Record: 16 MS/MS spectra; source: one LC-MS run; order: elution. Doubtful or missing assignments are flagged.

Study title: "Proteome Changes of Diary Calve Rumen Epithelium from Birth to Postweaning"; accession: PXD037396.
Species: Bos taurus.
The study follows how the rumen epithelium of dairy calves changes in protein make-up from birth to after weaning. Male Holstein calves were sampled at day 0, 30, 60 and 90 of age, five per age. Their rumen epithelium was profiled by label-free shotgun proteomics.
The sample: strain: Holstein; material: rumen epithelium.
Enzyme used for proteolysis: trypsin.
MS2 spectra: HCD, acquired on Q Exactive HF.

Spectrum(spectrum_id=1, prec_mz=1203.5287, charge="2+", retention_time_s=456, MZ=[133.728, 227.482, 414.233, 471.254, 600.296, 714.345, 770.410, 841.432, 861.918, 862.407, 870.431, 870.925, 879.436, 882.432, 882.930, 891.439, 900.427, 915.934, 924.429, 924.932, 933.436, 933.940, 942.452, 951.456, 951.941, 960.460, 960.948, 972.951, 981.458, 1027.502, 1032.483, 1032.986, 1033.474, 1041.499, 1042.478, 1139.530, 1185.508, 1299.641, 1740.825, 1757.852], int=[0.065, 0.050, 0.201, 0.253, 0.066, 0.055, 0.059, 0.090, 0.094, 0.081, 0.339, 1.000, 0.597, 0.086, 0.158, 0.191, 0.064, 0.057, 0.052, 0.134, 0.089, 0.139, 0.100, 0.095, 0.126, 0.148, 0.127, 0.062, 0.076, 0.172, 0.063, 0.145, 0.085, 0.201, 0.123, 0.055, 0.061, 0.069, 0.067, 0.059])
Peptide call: TAGQLEGC[+57.0215]PGADSEASC[+57.0215]LPAEAGR with an M+2 precursor (0.60) or other (0.40)
Explained peaks: 471.254 = b5; 960.460 = y9; 1042.478 = b11; 942.452 = y9-H2O; 600.296 = b6

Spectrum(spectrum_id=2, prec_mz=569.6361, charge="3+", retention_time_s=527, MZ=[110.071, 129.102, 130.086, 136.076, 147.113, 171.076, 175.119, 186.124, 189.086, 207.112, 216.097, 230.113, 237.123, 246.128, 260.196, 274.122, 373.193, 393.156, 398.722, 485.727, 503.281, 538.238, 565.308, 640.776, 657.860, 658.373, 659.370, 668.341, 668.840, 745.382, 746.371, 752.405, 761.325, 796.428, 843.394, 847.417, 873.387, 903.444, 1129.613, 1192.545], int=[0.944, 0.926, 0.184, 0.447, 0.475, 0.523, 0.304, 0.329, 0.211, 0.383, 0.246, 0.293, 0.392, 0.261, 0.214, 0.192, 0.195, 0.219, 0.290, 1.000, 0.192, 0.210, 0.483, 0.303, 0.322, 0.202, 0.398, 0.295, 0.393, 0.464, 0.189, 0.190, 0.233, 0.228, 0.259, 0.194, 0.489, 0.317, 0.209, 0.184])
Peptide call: GATYGKPVHHGVN[+0.9840]QLK (0.70) or GATYGKPVHHGVNQ[+0.9840]LK (0.25)
Explained peaks (first sequence): 110.071 = immonium H; 129.102 = y1-H2O; 565.308 = y10++; 147.113 = y1; 136.076 = immonium Y; 659.370 = y6; 657.860 = y12++; 230.113 = b3; 398.722 = y7++; 796.428 = y7; 260.196 = y2; 1129.613 = y10; 503.281 = y4; 130.086 = y1-NH3

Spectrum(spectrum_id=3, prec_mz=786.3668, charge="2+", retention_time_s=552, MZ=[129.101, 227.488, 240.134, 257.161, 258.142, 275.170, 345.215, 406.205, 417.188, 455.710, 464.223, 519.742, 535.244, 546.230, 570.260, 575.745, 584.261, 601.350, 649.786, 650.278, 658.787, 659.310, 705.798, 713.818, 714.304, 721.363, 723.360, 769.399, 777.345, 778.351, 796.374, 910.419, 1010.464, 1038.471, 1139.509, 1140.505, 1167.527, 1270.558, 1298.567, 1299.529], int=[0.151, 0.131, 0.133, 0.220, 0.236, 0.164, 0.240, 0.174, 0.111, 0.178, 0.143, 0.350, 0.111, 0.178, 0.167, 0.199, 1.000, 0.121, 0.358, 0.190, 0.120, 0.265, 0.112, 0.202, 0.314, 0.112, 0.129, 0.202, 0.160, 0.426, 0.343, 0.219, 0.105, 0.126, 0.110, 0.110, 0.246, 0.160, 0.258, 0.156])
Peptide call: none found

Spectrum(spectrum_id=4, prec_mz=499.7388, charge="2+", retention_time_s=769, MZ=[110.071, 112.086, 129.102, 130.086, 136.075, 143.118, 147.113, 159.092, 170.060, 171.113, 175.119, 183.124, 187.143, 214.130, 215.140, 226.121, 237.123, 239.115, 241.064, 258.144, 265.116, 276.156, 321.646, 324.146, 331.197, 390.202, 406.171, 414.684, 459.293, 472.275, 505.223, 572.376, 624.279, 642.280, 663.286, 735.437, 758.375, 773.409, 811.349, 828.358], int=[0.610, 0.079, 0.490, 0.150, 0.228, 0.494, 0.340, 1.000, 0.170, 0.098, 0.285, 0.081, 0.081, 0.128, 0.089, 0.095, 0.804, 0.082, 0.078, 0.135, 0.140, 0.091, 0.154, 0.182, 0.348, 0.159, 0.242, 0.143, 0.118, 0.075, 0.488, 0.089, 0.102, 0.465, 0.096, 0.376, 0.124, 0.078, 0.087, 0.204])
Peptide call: GIWHN[+0.9840]NEK (0.95)
Molecular formula: C44H63N13O14
Theoretical neutral mass: 997.4617 Da
Matched intensity: 61%
Explained peaks: 159.092 = immonium W; 110.071 = immonium H; 143.118 = a2; 129.102 = y1-H2O; 505.223 = y4; 642.280 = y5; 147.113 = y1; 406.171 = y6-NH3++; 828.358 = y6; 324.146 = internal WH; 390.202 = y3; 321.646 = y5++; 130.086 = y1-NH3; 414.684 = y6++; 258.144 = y2-H2O; 624.279 = y5-H2O; 171.113 = b2; 276.156 = y2; 811.349 = y6-NH3

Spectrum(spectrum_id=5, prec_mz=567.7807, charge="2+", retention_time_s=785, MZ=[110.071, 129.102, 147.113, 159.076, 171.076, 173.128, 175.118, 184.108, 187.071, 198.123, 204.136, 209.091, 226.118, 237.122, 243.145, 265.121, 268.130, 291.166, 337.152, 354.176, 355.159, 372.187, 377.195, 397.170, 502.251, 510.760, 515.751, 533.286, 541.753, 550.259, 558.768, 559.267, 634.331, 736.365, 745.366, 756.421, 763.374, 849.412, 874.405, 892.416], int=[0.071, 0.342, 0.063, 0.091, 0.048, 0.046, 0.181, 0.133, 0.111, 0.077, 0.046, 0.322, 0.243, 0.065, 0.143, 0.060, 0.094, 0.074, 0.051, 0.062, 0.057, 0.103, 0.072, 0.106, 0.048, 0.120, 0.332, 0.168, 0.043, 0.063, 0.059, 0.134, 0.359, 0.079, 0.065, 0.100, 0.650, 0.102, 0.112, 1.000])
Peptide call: NKEETGVAMR (0.99)
Molecular formula: C45H79N15O17S
Theoretical neutral mass: 1133.5499 Da
Matched intensity: 59%
Protein: Protein-glutamine gamma-glutamyltransferase 2 (TGM2, P51176)
Explained peaks: 892.416 = y8; 763.374 = y7; 634.331 = y6; 226.118 = b2-NH3; 175.118 = y1; 533.286 = y5; 243.145 = b2; 559.267 = precursor-NH3++; 510.760 = y9++; 874.405 = y8-H2O; 372.187 = b3; 159.076 = internal TG; 377.195 = y3; 745.366 = y7-H2O; 354.176 = b3-H2O; 355.159 = b3-NH3; 502.251 = y9-NH3++

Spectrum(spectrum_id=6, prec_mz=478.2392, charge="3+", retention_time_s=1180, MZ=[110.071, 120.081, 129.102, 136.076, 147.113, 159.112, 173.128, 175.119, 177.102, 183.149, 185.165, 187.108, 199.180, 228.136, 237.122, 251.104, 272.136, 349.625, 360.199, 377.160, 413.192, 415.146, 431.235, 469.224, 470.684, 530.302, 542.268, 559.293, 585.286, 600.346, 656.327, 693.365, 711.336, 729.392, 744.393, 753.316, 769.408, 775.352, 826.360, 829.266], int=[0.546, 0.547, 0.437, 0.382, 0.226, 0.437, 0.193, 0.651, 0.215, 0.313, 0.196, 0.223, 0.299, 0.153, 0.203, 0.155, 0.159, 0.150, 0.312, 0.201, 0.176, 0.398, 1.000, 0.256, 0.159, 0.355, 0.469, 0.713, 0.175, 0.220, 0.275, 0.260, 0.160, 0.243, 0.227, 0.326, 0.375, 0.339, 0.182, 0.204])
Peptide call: FQHTFNVQAANR (0.99)
Molecular formula: C63H93N21O18
Theoretical neutral mass: 1431.7007 Da
Matched intensity: 39%
Protein: Alpha-2-macroglobulin like 1 (A2ML1, F1MB32)
Explained peaks: 431.235 = y4; 559.293 = y5; 175.119 = y1; 120.081 = immonium F; 110.071 = immonium H; 542.268 = y5-NH3; 775.352 = b6; 360.199 = y3; 413.192 = b3; 272.136 = y2-NH3

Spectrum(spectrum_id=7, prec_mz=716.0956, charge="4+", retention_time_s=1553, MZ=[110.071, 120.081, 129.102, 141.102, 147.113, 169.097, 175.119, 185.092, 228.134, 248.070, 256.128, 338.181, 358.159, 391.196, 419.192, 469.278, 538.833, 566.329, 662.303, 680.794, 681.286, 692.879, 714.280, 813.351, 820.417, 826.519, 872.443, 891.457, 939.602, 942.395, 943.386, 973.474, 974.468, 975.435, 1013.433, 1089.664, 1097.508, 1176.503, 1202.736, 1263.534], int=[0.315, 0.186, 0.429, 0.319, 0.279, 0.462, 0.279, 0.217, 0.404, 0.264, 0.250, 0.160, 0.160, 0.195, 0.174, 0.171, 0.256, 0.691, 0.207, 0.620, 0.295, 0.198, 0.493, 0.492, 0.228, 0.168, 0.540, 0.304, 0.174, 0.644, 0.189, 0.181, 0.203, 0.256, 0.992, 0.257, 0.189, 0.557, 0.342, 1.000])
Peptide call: APEPHVEEDDDELDGKLNYKPPPQK with an M+1 precursor (0.60) or other (0.40)
Explained peaks: 566.329 = y5; 169.097 = b2; 129.102 = y1-H2O; 141.102 = a2; 110.071 = immonium H; 147.113 = y1; 692.879 = y12++; 469.278 = y4

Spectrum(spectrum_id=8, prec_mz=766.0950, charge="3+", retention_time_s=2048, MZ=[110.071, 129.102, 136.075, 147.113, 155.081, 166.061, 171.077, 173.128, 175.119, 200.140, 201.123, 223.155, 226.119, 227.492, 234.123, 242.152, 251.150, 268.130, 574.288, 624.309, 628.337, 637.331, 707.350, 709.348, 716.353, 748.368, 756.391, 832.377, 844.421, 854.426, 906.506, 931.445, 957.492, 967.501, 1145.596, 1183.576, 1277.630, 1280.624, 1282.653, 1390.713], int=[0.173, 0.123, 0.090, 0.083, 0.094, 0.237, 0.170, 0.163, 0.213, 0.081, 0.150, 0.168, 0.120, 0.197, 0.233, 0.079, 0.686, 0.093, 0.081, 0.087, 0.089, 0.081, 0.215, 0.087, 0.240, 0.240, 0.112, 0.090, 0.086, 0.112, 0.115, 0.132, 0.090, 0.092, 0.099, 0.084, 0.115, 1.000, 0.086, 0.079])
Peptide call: MELLHPLGSDSPIAGFLKKNK with an M+1 precursor (0.50) or other (0.50)
Explained peaks: 110.071 = immonium H; 129.102 = y1-H2O; 1277.630 = b12; 624.309 = b5; 147.113 = y1; 1390.713 = b13

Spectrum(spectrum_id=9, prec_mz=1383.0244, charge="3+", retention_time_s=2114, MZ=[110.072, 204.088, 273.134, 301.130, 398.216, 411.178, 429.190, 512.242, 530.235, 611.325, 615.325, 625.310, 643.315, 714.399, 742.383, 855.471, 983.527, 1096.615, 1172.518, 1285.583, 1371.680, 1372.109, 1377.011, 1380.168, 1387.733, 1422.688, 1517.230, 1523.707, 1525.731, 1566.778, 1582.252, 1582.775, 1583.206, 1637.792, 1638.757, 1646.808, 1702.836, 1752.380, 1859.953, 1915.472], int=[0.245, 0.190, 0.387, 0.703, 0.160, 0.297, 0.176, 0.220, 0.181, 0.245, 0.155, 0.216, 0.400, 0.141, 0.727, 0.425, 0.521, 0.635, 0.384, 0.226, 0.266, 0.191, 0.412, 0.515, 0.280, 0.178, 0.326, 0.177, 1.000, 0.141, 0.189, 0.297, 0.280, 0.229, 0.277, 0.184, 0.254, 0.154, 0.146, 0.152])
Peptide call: HYQTLVIQLPGHPQHQTVTTTEITHLGTC[+57.0215]QDVNHNK with an M+1 precursor (0.90)
Molecular formula: C179H281N55O57S
Theoretical neutral mass: 4145.0501 Da
Matched intensity: 81%
Protein: Desmoplakin (DSP, E1BKT9)
Explained peaks: 1525.731 = y27++; 742.383 = b6; 301.130 = b2; 1096.615 = b9; 983.527 = b8; 1380.168 = y24++; 855.471 = b7; 1377.011 = precursor-NH3+++; 643.315 = b5; 273.134 = a2; 1172.518 = y10; 1517.230 = y27-NH3++; 411.178 = b3-H2O; 1387.733 = b12; 1702.836 = y30++; 110.072 = immonium H; 611.325 = y5; 1637.792 = y29-NH3++; 1285.583 = y11; 625.310 = b5-H2O; 1582.252 = y28++; 1646.808 = b29++; 530.235 = b4; 1523.707 = y13; 429.190 = b3; 398.216 = y3; 615.325 = a5; 1752.380 = y31++; 1859.953 = b16-H2O

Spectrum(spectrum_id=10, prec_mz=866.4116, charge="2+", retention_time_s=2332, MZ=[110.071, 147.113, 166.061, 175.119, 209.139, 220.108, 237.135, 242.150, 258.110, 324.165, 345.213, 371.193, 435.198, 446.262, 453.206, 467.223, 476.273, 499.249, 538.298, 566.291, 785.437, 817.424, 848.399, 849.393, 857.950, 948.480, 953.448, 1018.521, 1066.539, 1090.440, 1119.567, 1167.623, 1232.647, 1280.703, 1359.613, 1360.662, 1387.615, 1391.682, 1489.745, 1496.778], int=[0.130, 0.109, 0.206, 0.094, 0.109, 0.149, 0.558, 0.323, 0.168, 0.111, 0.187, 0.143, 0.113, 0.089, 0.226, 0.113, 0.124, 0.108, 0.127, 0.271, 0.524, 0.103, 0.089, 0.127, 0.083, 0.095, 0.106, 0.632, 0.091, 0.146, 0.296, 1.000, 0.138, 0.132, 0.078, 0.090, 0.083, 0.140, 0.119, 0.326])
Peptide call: NPEPWETVDPTVPTK, carrying a sodium ion in place of a proton (+21.982 Da) at an undetermined site (0.30) or other (0.70)
Explained peaks: 345.213 = y3; 1090.440 = b9; 1391.682 = y12; 147.113 = y1; 953.448 = b8; 1387.615 = b12; 1359.613 = a12

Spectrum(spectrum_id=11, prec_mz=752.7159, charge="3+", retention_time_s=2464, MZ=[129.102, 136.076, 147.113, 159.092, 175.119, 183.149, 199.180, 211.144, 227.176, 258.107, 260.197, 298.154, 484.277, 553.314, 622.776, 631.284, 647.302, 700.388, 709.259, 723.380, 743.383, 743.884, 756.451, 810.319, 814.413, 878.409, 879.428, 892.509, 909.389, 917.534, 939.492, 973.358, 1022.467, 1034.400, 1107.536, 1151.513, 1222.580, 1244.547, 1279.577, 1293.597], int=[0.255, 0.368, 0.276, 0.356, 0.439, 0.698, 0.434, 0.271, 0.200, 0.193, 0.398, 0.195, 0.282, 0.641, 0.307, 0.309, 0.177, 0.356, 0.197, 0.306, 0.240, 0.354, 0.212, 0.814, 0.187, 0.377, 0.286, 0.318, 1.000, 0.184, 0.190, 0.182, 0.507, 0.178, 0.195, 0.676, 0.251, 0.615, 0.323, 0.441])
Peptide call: AGPAAC[+57.0215]LC[+57.0215]PGLSSALQPPHPPR with an M+2 precursor (0.50) or other (0.50)
Explained peaks: 175.119 = y1; 700.388 = y6

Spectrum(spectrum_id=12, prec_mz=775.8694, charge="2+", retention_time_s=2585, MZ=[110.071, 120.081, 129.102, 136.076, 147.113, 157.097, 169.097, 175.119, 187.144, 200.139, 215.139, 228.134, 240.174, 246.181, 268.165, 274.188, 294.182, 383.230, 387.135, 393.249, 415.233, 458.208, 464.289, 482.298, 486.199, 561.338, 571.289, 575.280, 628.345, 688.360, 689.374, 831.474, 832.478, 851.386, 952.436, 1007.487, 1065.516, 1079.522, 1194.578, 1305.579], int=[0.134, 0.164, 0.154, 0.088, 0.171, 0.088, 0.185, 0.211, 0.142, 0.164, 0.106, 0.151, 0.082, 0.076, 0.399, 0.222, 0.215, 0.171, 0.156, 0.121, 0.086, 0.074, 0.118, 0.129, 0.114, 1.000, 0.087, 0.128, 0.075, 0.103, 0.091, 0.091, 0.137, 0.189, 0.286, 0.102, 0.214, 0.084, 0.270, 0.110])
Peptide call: C[+39.9949]KDVLTGEEFDVR (0.40) or other (0.60)
Explained peaks: 952.436 = y8; 274.188 = y2; 1065.516 = y9; 175.119 = y1; 851.386 = y7; 120.081 = immonium F; 387.135 = b3; 486.199 = b4; 458.208 = a4

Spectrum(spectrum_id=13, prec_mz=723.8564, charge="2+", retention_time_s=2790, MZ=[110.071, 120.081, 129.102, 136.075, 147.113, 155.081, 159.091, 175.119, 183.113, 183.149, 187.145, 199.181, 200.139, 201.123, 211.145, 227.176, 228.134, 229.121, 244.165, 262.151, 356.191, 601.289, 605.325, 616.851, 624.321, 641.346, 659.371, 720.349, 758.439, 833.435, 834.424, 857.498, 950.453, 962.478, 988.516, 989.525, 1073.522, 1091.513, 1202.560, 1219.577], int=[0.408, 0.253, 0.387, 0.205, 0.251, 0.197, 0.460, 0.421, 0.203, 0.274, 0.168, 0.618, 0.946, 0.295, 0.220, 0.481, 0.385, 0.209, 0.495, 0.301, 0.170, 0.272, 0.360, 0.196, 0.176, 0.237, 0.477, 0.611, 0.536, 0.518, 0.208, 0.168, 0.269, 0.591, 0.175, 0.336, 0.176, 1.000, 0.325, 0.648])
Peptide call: NLQEEIDTLESR (0.75) or other (0.25)
Explained peaks: 1091.513 = y9; 200.139 = a2; 1219.577 = y10; 720.349 = y6; 962.478 = y8; 833.435 = y7; 175.119 = y1; 228.134 = b2; 605.325 = y5; 1202.560 = y10-NH3; 262.151 = y2; 601.289 = y10-H2O++; 356.191 = b3

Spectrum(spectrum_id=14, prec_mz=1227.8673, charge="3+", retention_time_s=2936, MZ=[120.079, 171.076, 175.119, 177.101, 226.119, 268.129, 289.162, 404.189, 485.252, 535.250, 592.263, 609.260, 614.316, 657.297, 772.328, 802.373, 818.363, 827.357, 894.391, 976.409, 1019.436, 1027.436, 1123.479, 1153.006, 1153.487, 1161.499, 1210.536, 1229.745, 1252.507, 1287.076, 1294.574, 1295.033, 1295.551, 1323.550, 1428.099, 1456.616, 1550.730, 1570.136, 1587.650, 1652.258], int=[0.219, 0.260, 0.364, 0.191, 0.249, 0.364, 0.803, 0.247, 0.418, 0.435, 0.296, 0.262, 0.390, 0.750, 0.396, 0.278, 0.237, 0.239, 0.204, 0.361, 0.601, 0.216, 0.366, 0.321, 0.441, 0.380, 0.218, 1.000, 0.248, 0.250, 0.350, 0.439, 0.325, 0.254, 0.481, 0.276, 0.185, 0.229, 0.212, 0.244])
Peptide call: GSQGSQGPAGPP[+15.9949]GP[+15.9949]P[+15.9949]GPP[+15.9949]GPP[+15.9949]GPSGGGYEFGFDGDFYR (0.10) or GSQGSQGPAGP[+15.9949]P[+15.9949]GPP[+15.9949]GPP[+15.9949]GPP[+15.9949]GPSGGGYEFGFDGDFYR (0.10) or GSQGSQGPAGPP[+15.9949]GPP[+15.9949]GP[+15.9949]P[+15.9949]GPP[+15.9949]GPSGGGYEFGFDGDFYR (0.05) or other (0.75)
Explained peaks (first sequence): 657.297 = y5; 1019.436 = y19++; 1428.099 = y28++; 535.250 = internal P[+15.9949]GPP[+15.9949]GP; 485.252 = y3; 772.328 = y6; 1123.479 = y9; 175.119 = y1; 268.129 = internal GPP[+15.9949]; 976.409 = y8; 1294.574 = y25++; 1153.006 = y22++; 1456.616 = y29++; 226.119 = internal GPA; 1252.507 = y10; 827.357 = b10; 120.079 = immonium F

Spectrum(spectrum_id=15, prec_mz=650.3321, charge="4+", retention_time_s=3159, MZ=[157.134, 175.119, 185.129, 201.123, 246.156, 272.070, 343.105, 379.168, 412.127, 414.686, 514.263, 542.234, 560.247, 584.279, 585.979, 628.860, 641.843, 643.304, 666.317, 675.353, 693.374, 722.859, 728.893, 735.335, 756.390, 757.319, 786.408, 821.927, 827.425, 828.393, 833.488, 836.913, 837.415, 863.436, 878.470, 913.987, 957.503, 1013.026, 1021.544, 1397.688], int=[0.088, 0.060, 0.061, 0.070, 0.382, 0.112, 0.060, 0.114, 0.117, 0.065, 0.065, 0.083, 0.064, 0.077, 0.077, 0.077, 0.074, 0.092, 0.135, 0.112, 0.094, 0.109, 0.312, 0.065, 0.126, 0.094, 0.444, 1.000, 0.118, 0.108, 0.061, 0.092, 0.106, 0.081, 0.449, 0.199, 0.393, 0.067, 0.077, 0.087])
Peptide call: QC[+57.0215]ASLQ[-17.0265]TAIADAEQRGELALKDAR (0.30) or Q[-17.0265]C[+57.0215]ASLQTAIADAEQRGELALKDAR (0.10) or other (0.60)
Explained peaks (first sequence): 821.927 = y15++; 878.470 = y16++; 786.408 = y14++; 246.156 = y2; 728.893 = y13++; 913.987 = y17++; 272.070 = b2-NH3; 693.374 = y12++; 157.134 = internal AI-CO; 542.234 = b5-H2O; 585.979 = y16+++; 628.860 = y11++; 201.123 = internal SL; 560.247 = b5; 185.129 = internal AI; 343.105 = b3-NH3; 175.119 = y1

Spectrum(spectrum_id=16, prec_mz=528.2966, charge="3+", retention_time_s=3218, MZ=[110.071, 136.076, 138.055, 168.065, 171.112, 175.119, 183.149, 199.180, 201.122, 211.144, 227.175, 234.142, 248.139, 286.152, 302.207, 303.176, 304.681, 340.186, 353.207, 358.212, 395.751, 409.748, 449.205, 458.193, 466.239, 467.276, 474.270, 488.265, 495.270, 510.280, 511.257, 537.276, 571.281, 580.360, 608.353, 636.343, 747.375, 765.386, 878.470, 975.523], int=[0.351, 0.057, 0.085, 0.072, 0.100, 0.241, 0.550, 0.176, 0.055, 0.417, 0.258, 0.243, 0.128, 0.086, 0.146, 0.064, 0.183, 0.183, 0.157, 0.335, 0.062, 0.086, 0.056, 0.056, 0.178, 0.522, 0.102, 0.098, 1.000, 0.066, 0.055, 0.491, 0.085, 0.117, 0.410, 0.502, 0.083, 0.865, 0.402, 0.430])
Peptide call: no reliable match